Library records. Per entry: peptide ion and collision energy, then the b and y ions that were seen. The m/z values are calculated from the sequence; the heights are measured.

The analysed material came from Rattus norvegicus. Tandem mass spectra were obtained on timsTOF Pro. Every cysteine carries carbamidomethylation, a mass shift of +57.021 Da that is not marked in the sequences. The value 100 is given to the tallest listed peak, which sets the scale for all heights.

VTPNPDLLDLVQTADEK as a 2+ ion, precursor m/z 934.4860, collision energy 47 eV
1) 563.267|100 "y5"
2) 1131.589|64 "y10"
3) 509.272|55 "b5"
4) 790.394|41 "y7"
5) 737.383|35 "b7"
6) 1018.505|34 "y9"
7) 691.326|33 "y6"
8) 462.219|32 "y4"
9) 1244.673|32 "y11"
10) 276.155|32 "y2"
11) 903.478|27 "y8"
12) 1456.753|22 "y13"
13) 412.219|22 "b4"
14) 1359.700|21 "y12"
15) 850.467|21 "b8"
16) 1078.578|20 "b10"
17) 391.182|15 "y3"
18) 624.299|11 "b6"

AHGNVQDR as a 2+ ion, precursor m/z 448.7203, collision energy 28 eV
1) 688.337|100 "y6"
2) 722.322|45 "b7"
3) 266.125|35 "b3"
4) 825.396|28 "y7"
5) 418.204|24 "y3"
6) 631.316|11 "y5"
7) 517.273|10 "y4"

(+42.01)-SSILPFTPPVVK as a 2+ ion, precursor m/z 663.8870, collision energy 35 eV
1) 539.355|100 "y5"
2) 884.524|83 "y8"
3) 997.608|47 "y9"
4) 787.471|44 "y7"
5) 640.403|44 "y6"
6) 330.166|31 "b3"
7) 540.303|29 "b5"
8) 443.250|22 "b4"

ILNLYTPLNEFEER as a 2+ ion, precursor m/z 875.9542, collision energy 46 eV
1) 1033.495|100 "y8"
2) 1297.606|77 "y10"
3) 341.218|61 "b3"
4) 433.204|57 "y3"
5) 1134.543|54 "y9"
6) 454.302|51 "b4"
7) 718.413|43 "b6"
8) 580.273|43 "y4"
9) 617.366|39 "b5"
10) 1524.733|36 "y12"
11) 815.466|32 "b7"
12) 823.358|30 "y6"
13) 709.315|28 "y5"
14) 1410.690|10 "y11"

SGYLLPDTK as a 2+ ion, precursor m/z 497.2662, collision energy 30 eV
1) 460.240|100 "y4"
2) 573.324|83 "y5"
3) 686.408|65 "y6"
4) 308.124|35 "b3"
5) 906.493|23 "y8"
6) 363.187|15 "y3"
7) 248.160|14 "y2"
8) 421.208|12 "b4"
9) 849.472|11 "y7"
10) 534.292|9 "b5"
11) 631.345|6 "b6"

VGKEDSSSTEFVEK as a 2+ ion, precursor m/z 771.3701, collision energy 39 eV
1) 276.155|100 "y2"
2) 1266.585|74 "b12"
3) 414.235|72 "b4"
4) 285.192|71 "b3"
5) 616.294|68 "b6"
6) 703.326|66 "b7"
7) 1128.505|62 "y10"
8) 839.415|60 "y7"
9) 375.224|59 "y3"
10) 926.447|56 "y8"
11) 529.262|55 "b5"
12) 651.335|49 "y5"
13) 752.383|43 "y6"
14) 522.292|40 "y4"
15) 1257.548|40 "y11"
16) 1013.479|38 "y9"
17) 1167.516|37 "b11"
18) 1020.448|31 "b10"
19) 1395.627|19 "b13"

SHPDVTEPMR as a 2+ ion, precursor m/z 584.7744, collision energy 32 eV
1) 225.098|100 "b2"
2) 944.451|85 "y8"
3) 732.371|56 "y6"
4) 437.178|55 "b4"
5) 766.337|55 "b7"
6) 403.212|41 "y3"
7) 633.302|39 "y5"
8) 847.398|15 "y7"
9) 532.255|7 "y4"

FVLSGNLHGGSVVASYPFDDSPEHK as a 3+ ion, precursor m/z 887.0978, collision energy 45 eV
1) 510.267|100 "y4"
2) 669.862|96 "b14^2+"
3) 584.809|92 "b12^2+"
4) 1071.474|86 "y9"
5) 1207.075|74 "y23^2+"
6) 536.241|72 "y9^2+"
7) 634.343|72 "b13^2+"
8) 696.807|70 "y12^2+"
9) 617.772|66 "y10^2+"
10) 1168.611|65 "b12"
11) 360.228|59 "b3"
12) 1069.542|54 "b11"
13) 247.144|49 "b2"
14) 618.325|43 "b6"
15) 1150.533|43 "y22^2+"
16) 1078.506|41 "y20^2+"
17) 731.409|39 "b7"
18) 1234.537|38 "y10"
19) 712.326|35 "y6"
20) 974.421|34 "y8"
21) 1267.679|26 "b13"
22) 713.378|23 "b15^2+"
23) 827.353|23 "y7"
24) 597.299|10 "y5"
25) 1588.812|8 "b16"

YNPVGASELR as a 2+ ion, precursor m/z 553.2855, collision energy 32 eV
1) 632.336|100 "y6"
2) 828.457|58 "y8"
3) 278.114|56 "b2"
4) 731.405|33 "y7"
5) 288.203|21 "y2"
6) 474.235|19 "b4"
7) 504.278|15 "y4"
8) 575.315|14 "y5"
9) 942.500|4 "y9"

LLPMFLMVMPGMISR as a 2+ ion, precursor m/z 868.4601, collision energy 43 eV
1) 791.390|100 "y7"
2) 506.276|93 "y4"
3) 660.350|63 "y6"
4) 1021.499|54 "y9"
5) 563.297|48 "y5"
6) 602.337|47 "b5"
7) 715.421|45 "b6"
8) 1076.571|37 "b9"
9) 1281.652|24 "y11"
10) 846.462|17 "b7"
11) 1134.583|14 "y10"
12) 890.459|8 "y8"

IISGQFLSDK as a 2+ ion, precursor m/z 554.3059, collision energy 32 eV
1) 881.436|100 "y8"
2) 737.383|55 "y6"
3) 349.172|50 "y3"
4) 609.324|48 "y5"
5) 961.499|44 "b9"
6) 262.140|38 "y2"
7) 994.520|37 "y9"
8) 646.356|34 "b6"
9) 846.472|15 "b8"
10) 462.256|13 "y4"
11) 794.404|6 "y7"

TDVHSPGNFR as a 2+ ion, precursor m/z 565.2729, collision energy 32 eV
1) 677.337|100 "y6"
2) 590.305|96 "y5"
3) 814.395|30 "y7"
4) 540.241|29 "b5"
5) 453.209|19 "b4"
6) 913.464|10 "y8"
7) 322.187|9 "y2"
8) 493.252|8 "y4"
9) 316.150|6 "b3"
10) 637.294|3 "b6"
11) 808.358|3 "b8"
12) 217.082|2 "b2"
13) 694.315|2 "b7"
14) 955.427|1 "b9"